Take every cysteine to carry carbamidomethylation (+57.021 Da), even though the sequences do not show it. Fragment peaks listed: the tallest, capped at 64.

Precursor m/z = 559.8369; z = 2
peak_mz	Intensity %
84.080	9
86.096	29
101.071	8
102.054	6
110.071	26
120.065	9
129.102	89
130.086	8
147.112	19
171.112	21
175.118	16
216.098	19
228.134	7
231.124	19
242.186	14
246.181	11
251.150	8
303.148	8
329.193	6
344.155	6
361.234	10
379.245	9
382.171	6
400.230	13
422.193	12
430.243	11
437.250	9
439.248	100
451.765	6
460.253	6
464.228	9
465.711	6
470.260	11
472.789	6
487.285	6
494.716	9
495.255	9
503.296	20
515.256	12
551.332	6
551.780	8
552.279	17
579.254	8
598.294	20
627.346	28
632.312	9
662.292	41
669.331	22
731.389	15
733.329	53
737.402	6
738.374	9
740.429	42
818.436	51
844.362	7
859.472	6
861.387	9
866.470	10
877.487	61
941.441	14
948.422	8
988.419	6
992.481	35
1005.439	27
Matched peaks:
m/z 84.080: K-NH3 immonium
m/z 86.096: L/I immonium
m/z 110.071: H immonium
m/z 129.102: y1-H2O
m/z 130.086: y1-NH3
m/z 147.112: y1
m/z 242.186: b2
m/z 246.181: y2
m/z 361.234: b3-H2O
m/z 379.245: b3
m/z 382.171: int(TE(me)H)
m/z 430.243: y7-H2O(2+)
m/z 437.250: b7(2+)
m/z 439.248: y7(2+)
m/z 495.255: int(HLTE(me))
m/z 503.296: y8(2+)
m/z 627.346: y5
m/z 740.429: y6
m/z 859.472: y7-H2O
m/z 877.487: y7
Shortlist: {"IKHLTE(me)HVK": "high, 85%"}
Modifications: methylation on E6
Explained intensity: 46%
Source protein: Small ribosomal subunit protein uS15 (rpsO, A0A0T7ANA3)
Species: Prevotella intermedia

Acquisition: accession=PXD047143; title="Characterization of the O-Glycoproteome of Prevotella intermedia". Sample: Prevotella intermedia ATCC 25611 = DSM 20706. Sample conditions: strain: ATCC 25611. Peptides were produced with trypsin as the protease. Which instrument? Orbitrap Fusion Lumos.